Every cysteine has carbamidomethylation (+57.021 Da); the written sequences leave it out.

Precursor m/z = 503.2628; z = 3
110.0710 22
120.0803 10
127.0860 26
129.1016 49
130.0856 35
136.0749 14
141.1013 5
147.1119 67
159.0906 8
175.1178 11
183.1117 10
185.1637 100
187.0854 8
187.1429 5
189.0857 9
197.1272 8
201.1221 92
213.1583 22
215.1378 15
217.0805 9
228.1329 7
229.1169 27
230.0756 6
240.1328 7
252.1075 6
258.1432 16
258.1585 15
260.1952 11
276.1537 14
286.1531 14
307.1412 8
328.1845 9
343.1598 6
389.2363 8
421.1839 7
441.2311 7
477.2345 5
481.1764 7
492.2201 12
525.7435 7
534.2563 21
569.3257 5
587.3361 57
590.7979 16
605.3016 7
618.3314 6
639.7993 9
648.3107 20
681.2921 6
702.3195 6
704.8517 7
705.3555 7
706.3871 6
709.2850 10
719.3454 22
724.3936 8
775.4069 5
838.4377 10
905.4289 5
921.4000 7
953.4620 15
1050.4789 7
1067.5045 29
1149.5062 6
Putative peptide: VLDINDNHPTLEK
Chance of being right: 99%
Calculated monoisotopic mass: 1506.7678 Da
Error: -0.8 ppm
Explained intensity: 74%
Cleavages seen: 11 of 12
Taxon: Sparus aurata
Neutral mass: 1506.767 Da
Residues the ladder does not order: P9-T10
Ions assigned: y1 (147.1119) | y2 (276.1537) | y3 (389.2363) | y5 (587.3361) | y6 (724.3936) | y7 (838.4377) | y8 (953.4620) | y8^2+ (477.2345) | y9 (1067.5045) | y9^2+ (534.2563) | y10^2+ (590.7979) | y11^2+ (648.3107) | y12^2+ (704.8517) | b2 (213.1583) | b3 (328.1845) | y1-18 (129.1016) | y1-17 (130.0856) | y2-18 (258.1432) | y5-18 (569.3257) | y6-18 (706.3871) | y9-17 (1050.4789) | y9-17^2+ (525.7435) | y11-17^2+ (639.7993) | a2 (185.1637) | int TL-28 (187.1429) | int TL-18 (197.1272) | int LD-28 (201.1221) | int TL (215.1378) | int IN (228.1329) | int LD (229.1169) | int ND (230.0756) | int NH (252.1075) | int DIN (343.1598) | int PTLE (441.2311) | int NDNH (481.1764) | immonium H (110.0710) | y12^2+ 13C (705.3555)

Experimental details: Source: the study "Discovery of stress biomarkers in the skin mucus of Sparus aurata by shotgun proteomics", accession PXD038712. Taxonomy: Sparus aurata. Protein cleavage by trypsin. For these measurements the instrument was Q Exactive.